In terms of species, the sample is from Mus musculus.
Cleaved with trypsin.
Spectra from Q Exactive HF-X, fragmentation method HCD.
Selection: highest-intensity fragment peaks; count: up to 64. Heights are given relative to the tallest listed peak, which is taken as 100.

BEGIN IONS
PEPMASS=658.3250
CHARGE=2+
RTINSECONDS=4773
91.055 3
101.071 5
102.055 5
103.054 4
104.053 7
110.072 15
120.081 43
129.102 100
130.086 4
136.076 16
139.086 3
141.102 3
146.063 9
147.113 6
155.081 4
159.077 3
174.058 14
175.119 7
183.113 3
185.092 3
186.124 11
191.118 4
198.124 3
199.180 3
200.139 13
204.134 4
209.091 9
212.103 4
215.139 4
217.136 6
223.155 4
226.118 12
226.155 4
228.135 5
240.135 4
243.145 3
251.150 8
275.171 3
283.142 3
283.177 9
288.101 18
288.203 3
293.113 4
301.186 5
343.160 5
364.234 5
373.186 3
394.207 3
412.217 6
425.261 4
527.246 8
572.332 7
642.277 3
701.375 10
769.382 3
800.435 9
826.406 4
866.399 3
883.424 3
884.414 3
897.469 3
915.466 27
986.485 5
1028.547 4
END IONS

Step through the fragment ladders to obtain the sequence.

Since the precursor at m/z 658.3250 has charge 2+, its neutral mass is 1314.635 Da.

y series, C-terminal residue first, counted from water plus a proton (19.018):
y1 175.119: +156.101 = R
y2 288.203: +113.084 = L/I
y3 425.261: +137.058 = H
y4 572.332: +147.071 = F
y5 701.375: +129.043 = E
y6 800.435: +99.060 = V
y7 915.466: +115.031 = D
y8 1028.547: +113.081 = L/I
Gap from the last y ion to MH+: 287.10 = residues not identified by this step

Starting from a proton (1.007), the b series reads from the N-terminus:
b1 174.058: +173.051 = M with the terminal +42.01
b2 288.101: +114.043 = N

The assignment is [Acetyl]-MNIDVEFHIR, and calculation gives its mass as 1314.639 Da. The steps do not tell L from I, so the letters chosen there are not shown by the ladders.

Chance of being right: 99%
Annotation: 102.055 imm E, 104.053 imm M, 110.072 imm H, 120.081 imm F, 146.063 a1, 174.058 b1, 175.119 y1, 288.101 b2, 288.203 y2, 343.160 internal-NID, 373.186 a3, 425.261 y3, 572.332 y4, 701.375 y5, 800.435 y6, 915.466 y7, 1028.547 y8